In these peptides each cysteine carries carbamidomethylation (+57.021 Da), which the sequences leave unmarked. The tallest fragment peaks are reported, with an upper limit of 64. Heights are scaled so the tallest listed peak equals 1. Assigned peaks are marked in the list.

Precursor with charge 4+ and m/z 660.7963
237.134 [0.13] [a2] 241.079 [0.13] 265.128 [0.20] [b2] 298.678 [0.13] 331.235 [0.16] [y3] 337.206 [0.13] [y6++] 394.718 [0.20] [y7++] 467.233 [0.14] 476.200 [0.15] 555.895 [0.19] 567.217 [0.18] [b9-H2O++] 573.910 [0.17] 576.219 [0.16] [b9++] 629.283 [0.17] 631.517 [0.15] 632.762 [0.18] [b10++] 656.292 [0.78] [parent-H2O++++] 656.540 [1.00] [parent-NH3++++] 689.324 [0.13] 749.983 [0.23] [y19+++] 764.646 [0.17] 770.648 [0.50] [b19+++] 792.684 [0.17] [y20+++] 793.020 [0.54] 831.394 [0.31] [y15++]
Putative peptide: (fo)-VHKECCHGDLLECADDRADLAK [unlikely]

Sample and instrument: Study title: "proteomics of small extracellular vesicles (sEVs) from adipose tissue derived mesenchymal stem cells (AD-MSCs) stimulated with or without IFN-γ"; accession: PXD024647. Sample species: Homo sapiens. The sample: strain: adipose tissue-derived mesenchymal stem cells (passage 4); material: small extracellular vesicles from culture supernatant; treatment: interferon gamma pre-conditioning; medium: serum-free advanced DMEM with GlutaMAX; time: 48 h conditioning; extract: ultracentrifugation-enriched small extracellular vesicles, tryptic digest. The proteins were cleaved with trypsin. The mass spectrometer was Q Exactive HF.